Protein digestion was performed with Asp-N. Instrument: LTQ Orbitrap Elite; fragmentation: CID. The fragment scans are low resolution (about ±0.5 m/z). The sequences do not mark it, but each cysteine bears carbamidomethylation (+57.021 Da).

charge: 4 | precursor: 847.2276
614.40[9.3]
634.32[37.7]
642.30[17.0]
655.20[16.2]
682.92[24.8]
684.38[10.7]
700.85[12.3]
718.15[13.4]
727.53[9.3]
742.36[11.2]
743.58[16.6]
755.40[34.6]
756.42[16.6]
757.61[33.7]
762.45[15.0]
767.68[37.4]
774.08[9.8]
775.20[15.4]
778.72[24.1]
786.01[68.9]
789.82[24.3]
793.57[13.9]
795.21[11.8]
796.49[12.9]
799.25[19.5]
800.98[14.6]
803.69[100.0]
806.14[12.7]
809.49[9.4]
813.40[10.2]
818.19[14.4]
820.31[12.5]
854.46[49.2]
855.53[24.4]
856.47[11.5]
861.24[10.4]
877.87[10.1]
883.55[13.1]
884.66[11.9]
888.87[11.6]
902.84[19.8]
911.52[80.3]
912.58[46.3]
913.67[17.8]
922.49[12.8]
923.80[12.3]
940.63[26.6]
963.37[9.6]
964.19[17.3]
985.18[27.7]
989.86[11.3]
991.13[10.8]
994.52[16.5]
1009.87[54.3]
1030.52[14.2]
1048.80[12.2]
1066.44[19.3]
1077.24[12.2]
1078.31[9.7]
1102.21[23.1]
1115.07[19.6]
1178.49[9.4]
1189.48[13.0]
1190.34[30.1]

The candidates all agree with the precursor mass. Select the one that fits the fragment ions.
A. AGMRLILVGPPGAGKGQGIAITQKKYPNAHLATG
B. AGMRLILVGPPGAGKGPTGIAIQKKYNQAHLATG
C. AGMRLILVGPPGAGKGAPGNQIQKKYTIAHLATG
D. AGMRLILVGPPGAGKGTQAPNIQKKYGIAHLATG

D, i.e. AGMRLILVGPPGAGKGTQAPNIQKKYGIAHLATG.

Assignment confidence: almost certain, 99%
Annotated peaks:
642.30,b6
755.40,b7
756.42,b7 M+1
757.61,y14^2
854.46,b8
855.53,b8 M+1
911.52,b9
912.58,b9 M+1
1030.52,y10
1048.80,y20^2
1077.24,y21^2